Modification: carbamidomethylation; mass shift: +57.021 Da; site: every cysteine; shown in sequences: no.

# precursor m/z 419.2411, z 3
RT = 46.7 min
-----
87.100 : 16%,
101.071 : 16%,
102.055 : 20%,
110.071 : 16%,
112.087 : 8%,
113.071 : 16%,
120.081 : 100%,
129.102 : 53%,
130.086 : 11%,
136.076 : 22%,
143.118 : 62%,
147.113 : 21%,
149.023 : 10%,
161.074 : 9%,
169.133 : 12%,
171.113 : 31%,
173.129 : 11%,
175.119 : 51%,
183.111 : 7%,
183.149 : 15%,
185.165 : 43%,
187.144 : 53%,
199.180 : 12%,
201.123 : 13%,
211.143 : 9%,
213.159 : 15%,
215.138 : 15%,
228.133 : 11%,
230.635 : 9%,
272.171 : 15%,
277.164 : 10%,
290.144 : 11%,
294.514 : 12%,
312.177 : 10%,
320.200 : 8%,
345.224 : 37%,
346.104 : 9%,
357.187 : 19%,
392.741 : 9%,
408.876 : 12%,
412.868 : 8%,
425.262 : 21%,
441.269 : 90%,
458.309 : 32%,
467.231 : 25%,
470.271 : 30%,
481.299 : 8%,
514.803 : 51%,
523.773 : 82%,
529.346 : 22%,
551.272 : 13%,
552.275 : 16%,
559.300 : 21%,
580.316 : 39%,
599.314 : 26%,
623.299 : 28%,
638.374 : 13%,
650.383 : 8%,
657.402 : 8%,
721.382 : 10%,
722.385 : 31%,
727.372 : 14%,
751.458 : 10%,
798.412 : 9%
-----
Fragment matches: 175.119 y1 +R, 345.224 y3 +GI, 458.309 y4 +L, 529.346 y5 +A, 657.402 y6 +Q, 357.187 b3 +RAE, 470.271 b4 +L, 599.314 b5 +E, 727.372 b6 +Q, 798.412 b7 +A, 101.071 Imm-Q, 102.055 Imm-E, 112.087 Imm-R-NH3
Match: RAELEQALGIR - very strong
PTMs: none; Molecular formula: C53H94N18O17; Theoretical neutral mass: 1254.7044 Da; Precursor mass error: -2.4 ppm; Explained intensity: 20%; Bond coverage: 7 of 10; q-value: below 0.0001; Organism: Nasonia vitripennis; Observed mass: 1254.701 Da; Residues the ladder does not order: R1-E3, G9-I10

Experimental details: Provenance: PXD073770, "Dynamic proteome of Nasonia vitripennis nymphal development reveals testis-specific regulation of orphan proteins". Sample organism: Nasonia vitripennis. Cleaved with trypsin. Recorded on Q Exactive HF.